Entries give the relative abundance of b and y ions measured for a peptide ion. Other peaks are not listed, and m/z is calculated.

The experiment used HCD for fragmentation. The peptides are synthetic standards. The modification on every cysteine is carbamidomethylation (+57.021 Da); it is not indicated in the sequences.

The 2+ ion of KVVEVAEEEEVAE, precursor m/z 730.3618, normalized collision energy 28
219.098:999 (y2)
1142.558:959 (b10)
148.060:490 (y1)
1241.626:410 (b11)
571.782:370 (b10++)
555.350:300 (b5)
1013.515:270 (b9)
755.430:170 (b7)
884.472:170 (b8)
626.387:140 (b6)
507.261:120 (b9++)
456.282:100 (b4)
327.239:90 (b3)
318.166:80 (y3)
621.317:70 (b11++)
1312.663:70 (b12)
442.740:30 (b8++)
228.171:20 (b2)
447.209:20 (y4)
656.835:20 (b12++)
576.251:10 (y5)
705.294:10 (y6)

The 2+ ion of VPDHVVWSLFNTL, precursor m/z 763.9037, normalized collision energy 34
548.283:999 (b5)
647.351:649 (b6)
449.214:599 (b4)
233.150:549 (y2)
1033.547:420 (b9)
920.462:340 (b8)
833.430:320 (b7)
1180.615:250 (b10)
132.102:170 (y1)
1294.658:110 (b11)
312.155:90 (b3)
347.193:90 (y3)
197.128:70 (b2)
494.261:50 (y4)
460.735:40 (b8++)
517.277:40 (b9++)
698.356:40 (b12++)
417.219:20 (b7++)
590.811:20 (b10++)

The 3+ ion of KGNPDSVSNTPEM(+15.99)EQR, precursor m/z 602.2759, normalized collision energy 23
805.351:999 (y6)
403.179:649 (y6++)
500.738:599 (b10++)
1000.469:200 (b10)
698.347:160 (b7)
453.703:150 (y7++)
899.422:120 (b9)
785.379:90 (b8)
450.215:80 (b9++)
554.240:80 (y9++)
906.399:70 (y7)
510.724:50 (y8++)
579.255:50 (y4)
599.278:50 (b6)
708.298:50 (y5)
1020.441:40 (y8)
303.178:30 (y2)
432.220:30 (y3)
512.246:30 (b5)
175.119:20 (y1)
300.167:20 (b3)
393.193:20 (b8++)
1107.474:20 (y9)
349.677:10 (b7++)
603.775:10 (y10++)
753.330:10 (y13++)
815.854:10 (b15++)

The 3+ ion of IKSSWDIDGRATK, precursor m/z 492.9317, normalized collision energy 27
618.304:999 (y11++)
682.352:280 (y12++)
647.347:110 (y6)
266.664:100 (y5++)
380.719:90 (y7++)
531.272:80 (y9++)
574.788:80 (y10++)
242.186:70 (b2)
717.357:70 (b6)
532.320:50 (y5)
760.431:40 (y7)
875.458:40 (y8)
147.113:20 (y1)
438.233:20 (y8++)
665.841:20 (b12++)
945.468:20 (b8)
359.182:10 (b6++)
1061.537:10 (y9)

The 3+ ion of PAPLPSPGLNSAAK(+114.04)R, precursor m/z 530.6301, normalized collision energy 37
760.406:999 (y6)
646.363:849 (y5)
559.331:579 (y4)
488.294:569 (y3)
514.286:480 (y9++)
169.097:430 (b2)
379.234:340 (b4)
930.512:330 (y8)
717.393:320 (b8)
175.119:250 (y1)
1027.564:230 (y9)
266.150:220 (b3)
563.319:210 (b6)
417.257:170 (y2)
873.490:160 (y7)
1211.649:130 (y11)
606.328:80 (y11++)
1114.596:80 (y10)
557.802:60 (y10++)
830.477:50 (b9)
476.287:40 (b5)
280.169:30 (y4++)

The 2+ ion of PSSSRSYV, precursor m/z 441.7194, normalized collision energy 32
785.379:999 (y7)
698.347:360 (y6)
185.092:60 (b2)
611.315:50 (y5)
118.086:30 (y1)
765.353:30 (b7)
383.180:20 (b7++)
602.289:20 (b6)
301.648:10 (b6++)

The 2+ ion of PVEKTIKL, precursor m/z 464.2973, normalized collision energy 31
731.466:999 (y6)
197.128:759 (b2)
260.197:739 (y2)
830.535:669 (y7)
398.750:579 (b7++)
454.266:460 (b4)
555.314:300 (b5)
132.102:270 (y1)
326.171:270 (b3)
602.424:260 (y5)
474.329:240 (y4)
668.398:220 (b6)
373.281:140 (y3)
415.771:60 (y7++)

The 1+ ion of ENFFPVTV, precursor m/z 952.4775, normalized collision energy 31
244.093:999 (b2)
415.255:999 (y4)
391.161:899 (b3)
219.134:480 (y2)
562.324:200 (y5)
538.230:60 (b4)
635.282:60 (b5)
318.202:30 (y3)

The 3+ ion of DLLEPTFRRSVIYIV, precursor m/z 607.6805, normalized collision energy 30
796.962:999 (y13++)
795.936:529 (b13++)
675.898:290 (y11++)
740.420:270 (y12++)
852.478:200 (b14++)
229.118:170 (b2)
118.086:130 (y1)
714.404:100 (b12++)
231.170:30 (y2)
342.202:30 (b3)

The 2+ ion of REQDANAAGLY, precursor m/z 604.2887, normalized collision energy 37
913.412:999 (b9)
714.317:360 (b6)
785.354:280 (b7)
182.081:250 (y1)
393.180:240 (b7++)
529.237:220 (b4)
856.391:130 (b8)
600.274:90 (b5)
295.165:60 (y2)
357.662:60 (b6++)
1026.496:60 (b10)
300.640:40 (b5++)
286.151:30 (b2)
414.210:30 (b3)

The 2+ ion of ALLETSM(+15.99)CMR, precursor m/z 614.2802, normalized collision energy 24
801.305:999 (y6)
930.348:939 (y7)
522.220:769 (y8++)
1043.432:569 (y8)
185.128:539 (b2)
700.258:440 (y5)
298.213:330 (b3)
427.255:170 (b4)
613.225:140 (y4)
466.190:120 (y3)
175.119:90 (y1)
578.762:80 (y9++)
401.156:70 (y6++)
528.303:70 (b5)
306.159:40 (y2)
465.678:40 (y7++)
1053.441:20 (b9)
350.632:10 (y5++)
762.370:10 (b7)

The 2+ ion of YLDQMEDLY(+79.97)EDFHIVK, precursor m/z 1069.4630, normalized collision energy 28
1358.603:999 (y10)
1130.492:719 (y8)
1487.645:669 (y11)
643.393:569 (y5)
277.155:519 (b2)
1243.576:519 (y9)
931.389:490 (y14++)
520.240:440 (b4)
246.181:430 (y2)
392.182:410 (b3)
887.462:390 (y7)
1618.686:350 (y12)
359.265:300 (y3)
147.113:180 (y1)
496.324:180 (y4)
780.323:130 (b6)
651.281:120 (b5)
758.420:110 (y6)
890.334:110 (b13++)

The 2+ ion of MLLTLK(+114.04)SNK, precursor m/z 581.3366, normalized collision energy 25
917.541:999 (y7)
245.132:739 (b2)
804.457:739 (y6)
459.264:340 (b4)
703.410:260 (y5)
590.326:240 (y4)
358.216:190 (b3)
1030.625:150 (y8)
348.188:140 (y3)
515.816:100 (y8++)
261.156:70 (y2)
814.486:70 (b6)
147.113:50 (y1)
901.518:40 (b7)

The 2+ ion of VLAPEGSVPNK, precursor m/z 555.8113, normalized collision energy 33
414.217:999 (y8++)
213.160:819 (b2)
358.208:769 (y3)
827.426:450 (y8)
601.330:260 (y6)
898.463:230 (y9)
730.373:180 (y7)
449.735:130 (y9++)
284.197:110 (b3)
147.113:50 (y1)
261.156:50 (y2)
457.277:50 (y4)
544.309:20 (y5)
1011.547:20 (y10)